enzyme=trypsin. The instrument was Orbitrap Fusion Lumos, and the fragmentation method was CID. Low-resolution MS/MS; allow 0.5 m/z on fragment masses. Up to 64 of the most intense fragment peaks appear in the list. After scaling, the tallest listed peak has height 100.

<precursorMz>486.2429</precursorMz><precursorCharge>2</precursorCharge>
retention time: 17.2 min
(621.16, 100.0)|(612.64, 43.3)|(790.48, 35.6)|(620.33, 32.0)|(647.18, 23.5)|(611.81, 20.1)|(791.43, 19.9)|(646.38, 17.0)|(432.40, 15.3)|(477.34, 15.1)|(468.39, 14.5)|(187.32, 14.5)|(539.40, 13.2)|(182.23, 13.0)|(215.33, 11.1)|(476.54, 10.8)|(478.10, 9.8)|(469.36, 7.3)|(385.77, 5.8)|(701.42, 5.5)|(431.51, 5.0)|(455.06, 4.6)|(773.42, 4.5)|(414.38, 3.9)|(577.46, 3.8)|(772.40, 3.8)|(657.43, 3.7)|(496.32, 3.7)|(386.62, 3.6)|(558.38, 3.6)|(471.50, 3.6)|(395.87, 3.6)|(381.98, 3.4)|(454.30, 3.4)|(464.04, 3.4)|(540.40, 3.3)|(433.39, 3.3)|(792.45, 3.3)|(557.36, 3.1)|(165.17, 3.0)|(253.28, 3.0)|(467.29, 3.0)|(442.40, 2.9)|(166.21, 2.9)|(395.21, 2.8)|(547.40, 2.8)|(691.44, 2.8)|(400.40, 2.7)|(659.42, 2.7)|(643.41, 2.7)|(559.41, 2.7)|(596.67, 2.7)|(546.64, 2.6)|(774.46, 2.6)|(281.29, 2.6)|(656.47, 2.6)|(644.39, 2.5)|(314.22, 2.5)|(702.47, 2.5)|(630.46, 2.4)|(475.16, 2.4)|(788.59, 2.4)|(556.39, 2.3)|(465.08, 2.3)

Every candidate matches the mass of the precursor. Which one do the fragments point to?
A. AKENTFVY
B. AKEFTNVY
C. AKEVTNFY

B, which is AKEFTNVY. b and y ions with a match: 7 for A, 11 for B and 5 for C.

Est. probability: 99%
Fragment annotation: 182.23 (y1 or b2-H2O), 281.29 (y2), 395.21 (y3), 476.54 (b4), 477.34 (parent-H2O++), 496.32 (y4), 577.46 (b5), 643.41 (y5), 691.44 (b6), 773.42 (b7-NH3), 774.46 (b7-NH3 iso1), 790.48 (b7), 791.43 (b7 iso1)